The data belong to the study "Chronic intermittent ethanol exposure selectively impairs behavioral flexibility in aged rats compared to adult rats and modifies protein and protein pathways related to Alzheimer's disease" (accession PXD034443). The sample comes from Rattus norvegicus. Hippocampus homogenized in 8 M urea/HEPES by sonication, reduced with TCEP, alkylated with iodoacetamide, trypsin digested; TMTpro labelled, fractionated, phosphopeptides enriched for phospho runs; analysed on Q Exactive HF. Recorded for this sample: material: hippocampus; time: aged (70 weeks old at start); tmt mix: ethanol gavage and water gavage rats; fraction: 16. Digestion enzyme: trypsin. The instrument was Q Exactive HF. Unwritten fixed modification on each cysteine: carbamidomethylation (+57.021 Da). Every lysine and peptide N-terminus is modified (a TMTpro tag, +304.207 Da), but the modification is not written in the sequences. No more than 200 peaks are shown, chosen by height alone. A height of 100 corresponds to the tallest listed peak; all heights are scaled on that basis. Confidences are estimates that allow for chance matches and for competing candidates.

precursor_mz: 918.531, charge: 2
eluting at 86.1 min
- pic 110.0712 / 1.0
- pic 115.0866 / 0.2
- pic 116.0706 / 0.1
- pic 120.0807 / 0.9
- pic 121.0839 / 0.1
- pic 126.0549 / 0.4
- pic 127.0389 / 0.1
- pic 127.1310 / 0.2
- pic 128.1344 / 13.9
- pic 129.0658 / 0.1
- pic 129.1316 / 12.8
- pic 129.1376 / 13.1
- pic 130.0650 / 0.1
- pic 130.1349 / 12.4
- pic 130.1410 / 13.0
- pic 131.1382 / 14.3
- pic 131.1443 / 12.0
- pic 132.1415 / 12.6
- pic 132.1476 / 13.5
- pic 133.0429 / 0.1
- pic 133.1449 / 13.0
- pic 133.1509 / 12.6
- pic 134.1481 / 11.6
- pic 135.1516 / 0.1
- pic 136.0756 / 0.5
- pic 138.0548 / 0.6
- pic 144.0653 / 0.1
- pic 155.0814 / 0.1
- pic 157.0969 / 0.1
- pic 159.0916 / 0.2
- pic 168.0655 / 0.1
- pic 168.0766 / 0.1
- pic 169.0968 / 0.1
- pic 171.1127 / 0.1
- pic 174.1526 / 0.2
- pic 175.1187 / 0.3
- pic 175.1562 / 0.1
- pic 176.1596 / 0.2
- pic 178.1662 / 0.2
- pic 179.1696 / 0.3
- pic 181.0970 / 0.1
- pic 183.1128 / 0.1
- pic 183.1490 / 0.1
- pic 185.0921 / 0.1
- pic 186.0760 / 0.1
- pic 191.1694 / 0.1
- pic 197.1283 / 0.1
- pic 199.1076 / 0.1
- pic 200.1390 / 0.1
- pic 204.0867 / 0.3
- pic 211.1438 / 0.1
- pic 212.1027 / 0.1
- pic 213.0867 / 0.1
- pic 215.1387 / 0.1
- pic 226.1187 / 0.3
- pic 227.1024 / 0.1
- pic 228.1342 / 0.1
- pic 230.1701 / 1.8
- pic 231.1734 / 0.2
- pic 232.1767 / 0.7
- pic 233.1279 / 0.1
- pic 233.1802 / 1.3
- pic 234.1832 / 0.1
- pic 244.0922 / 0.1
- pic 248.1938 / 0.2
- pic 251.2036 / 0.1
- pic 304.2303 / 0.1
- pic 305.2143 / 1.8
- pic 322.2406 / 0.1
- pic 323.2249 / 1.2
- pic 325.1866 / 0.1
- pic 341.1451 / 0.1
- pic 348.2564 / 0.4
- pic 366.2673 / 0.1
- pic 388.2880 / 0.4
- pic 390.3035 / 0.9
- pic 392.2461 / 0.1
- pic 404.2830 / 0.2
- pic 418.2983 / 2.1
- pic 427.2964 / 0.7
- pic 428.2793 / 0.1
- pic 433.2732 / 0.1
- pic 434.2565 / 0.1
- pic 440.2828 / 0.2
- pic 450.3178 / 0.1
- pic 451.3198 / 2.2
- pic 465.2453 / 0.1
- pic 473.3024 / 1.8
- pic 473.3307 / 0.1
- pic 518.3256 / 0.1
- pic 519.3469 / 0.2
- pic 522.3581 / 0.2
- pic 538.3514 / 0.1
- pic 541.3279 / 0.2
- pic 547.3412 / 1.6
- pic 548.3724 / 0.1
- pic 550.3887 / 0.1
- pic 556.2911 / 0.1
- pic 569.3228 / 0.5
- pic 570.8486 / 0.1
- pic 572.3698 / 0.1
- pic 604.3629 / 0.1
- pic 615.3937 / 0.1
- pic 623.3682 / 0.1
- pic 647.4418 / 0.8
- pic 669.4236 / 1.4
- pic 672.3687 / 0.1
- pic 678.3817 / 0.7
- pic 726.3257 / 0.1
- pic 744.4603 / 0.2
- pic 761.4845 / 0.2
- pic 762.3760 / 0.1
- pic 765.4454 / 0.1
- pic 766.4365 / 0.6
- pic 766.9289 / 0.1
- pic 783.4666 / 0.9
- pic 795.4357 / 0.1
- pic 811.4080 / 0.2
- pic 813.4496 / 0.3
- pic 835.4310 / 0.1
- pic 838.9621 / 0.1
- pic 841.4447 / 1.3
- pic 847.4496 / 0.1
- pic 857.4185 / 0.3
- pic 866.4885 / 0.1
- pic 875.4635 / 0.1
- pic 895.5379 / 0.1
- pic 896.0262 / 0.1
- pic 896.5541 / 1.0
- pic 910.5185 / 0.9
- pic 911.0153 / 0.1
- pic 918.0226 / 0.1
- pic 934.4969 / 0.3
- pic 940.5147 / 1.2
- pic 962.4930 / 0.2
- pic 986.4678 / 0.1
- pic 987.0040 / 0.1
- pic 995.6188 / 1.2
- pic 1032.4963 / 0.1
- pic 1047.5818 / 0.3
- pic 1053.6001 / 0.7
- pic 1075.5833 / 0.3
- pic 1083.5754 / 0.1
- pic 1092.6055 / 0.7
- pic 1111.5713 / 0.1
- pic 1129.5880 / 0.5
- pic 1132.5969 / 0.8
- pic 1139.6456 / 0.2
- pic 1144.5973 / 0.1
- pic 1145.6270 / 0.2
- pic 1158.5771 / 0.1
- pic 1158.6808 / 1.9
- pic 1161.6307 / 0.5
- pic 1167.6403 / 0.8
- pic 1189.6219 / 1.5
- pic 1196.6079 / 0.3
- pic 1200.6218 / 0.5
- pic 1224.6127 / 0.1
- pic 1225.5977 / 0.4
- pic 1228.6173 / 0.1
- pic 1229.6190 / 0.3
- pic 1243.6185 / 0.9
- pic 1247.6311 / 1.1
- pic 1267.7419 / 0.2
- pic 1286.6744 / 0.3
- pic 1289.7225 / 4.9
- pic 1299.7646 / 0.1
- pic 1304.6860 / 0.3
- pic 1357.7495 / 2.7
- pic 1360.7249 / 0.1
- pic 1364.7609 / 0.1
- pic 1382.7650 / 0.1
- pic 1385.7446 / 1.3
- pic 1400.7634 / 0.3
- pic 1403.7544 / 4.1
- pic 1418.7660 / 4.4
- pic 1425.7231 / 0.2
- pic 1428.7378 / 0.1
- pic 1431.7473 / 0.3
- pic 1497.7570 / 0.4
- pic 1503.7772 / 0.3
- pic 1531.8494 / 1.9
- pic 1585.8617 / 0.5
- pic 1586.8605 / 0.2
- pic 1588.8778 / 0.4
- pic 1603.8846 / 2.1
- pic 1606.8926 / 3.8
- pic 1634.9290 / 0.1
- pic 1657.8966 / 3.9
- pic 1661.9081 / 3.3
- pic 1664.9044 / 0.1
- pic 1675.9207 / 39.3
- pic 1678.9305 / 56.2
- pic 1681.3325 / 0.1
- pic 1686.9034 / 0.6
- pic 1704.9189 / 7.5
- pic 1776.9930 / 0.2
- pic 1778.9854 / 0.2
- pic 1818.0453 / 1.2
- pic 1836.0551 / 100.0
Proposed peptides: unidentified
Observed mass: 1835.047 Da